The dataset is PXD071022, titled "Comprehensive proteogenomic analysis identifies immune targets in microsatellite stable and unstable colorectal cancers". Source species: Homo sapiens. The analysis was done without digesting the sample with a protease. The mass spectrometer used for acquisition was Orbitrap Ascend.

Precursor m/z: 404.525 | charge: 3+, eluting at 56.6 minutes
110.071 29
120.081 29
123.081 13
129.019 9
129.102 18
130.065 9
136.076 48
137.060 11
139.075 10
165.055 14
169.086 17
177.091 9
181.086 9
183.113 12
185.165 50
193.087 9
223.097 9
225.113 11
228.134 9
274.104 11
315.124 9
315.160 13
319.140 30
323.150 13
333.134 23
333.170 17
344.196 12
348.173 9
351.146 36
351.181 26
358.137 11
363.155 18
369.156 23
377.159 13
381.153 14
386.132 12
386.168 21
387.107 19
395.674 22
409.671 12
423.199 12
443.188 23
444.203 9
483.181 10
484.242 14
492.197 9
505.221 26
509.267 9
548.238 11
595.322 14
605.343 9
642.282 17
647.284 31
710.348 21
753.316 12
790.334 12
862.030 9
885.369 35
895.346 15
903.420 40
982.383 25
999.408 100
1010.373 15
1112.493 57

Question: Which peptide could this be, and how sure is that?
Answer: VLNDQHWHY
Assignment confidence: 99%

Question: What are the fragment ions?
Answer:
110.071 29 imm. H
120.081 29 ?
123.081 13 ?
129.019 9 ?
129.102 18 ?
130.065 9 ?
136.076 48 imm. Y
137.060 11 ?
139.075 10 ?
165.055 14 ?
169.086 17 ?
177.091 9 ?
181.086 9 ?
183.113 12 ?
185.165 50 a2
193.087 9 ?
223.097 9 ?
225.113 11 ?
228.134 9 ?
274.104 11 ?
315.124 9 ?
315.160 13 ?
319.140 30 y2
323.150 13 ?
333.134 23 ?
333.170 17 ?
344.196 12 ?
348.173 9 ?
351.146 36 ?
351.181 26 ?
358.137 11 internal NDQ
363.155 18 ?
369.156 23 ?
377.159 13 y5-NH3^2
381.153 14 internal DQH
386.132 12 ?
386.168 21 ?
387.107 19 ?
395.674 22 ?
409.671 12 ?
423.199 12 ?
443.188 23 y6^2
444.203 9 ?
483.181 10 ?
484.242 14 ?
492.197 9 ?
505.221 26 y3
509.267 9 ?
548.238 11 y8-NH3^2
595.322 14 ?
605.343 9 ?
642.282 17 y4
647.284 31 ?
710.348 21 ?
753.316 12 y5-NH3
790.334 12 ?
862.030 9 ?
885.369 35 y6
895.346 15 ?
903.420 40 ?
982.383 25 y7-NH3
999.408 100 y7
1010.373 15 ?
1112.493 57 y8